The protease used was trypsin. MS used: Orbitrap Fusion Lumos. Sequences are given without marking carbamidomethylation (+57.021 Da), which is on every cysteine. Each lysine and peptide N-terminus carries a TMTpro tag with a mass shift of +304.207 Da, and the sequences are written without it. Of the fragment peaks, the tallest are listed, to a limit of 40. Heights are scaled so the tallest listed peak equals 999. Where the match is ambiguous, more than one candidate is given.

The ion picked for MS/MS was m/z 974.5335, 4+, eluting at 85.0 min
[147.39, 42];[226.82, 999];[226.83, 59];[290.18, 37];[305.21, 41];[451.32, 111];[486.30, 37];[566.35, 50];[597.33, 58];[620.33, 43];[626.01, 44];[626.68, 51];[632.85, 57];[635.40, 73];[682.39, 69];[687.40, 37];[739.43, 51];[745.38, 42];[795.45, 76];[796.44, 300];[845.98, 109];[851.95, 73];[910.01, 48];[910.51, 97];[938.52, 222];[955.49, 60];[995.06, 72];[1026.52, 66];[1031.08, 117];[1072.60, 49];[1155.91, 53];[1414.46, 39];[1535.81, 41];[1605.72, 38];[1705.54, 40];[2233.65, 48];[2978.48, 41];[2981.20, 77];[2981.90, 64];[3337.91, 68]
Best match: DKPEDAVLDVQGIATVTPAIVQACTQDK
Probability correct: 0.90
Not ruled out: none in contention
Monoisotopic mass: 3894.1230 Da
Share of listed intensity explained: 40%
Bonds covered: 13 of 27
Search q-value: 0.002
What each peak is:
796.44 → b9 2+
938.52 → b12 2+
451.32 → y1
845.98 → b10 2+
910.51 → b11 2+ M+1
795.45 → y4
995.06 → b13 2+
682.39 → b7 2+
1026.52 → y6
955.49 → y5
597.33 → b5 2+
632.85 → b6 2+
566.35 → y2
1072.60 → b15-NH3 2+
910.01 → b11 2+
305.21 → cleaved tag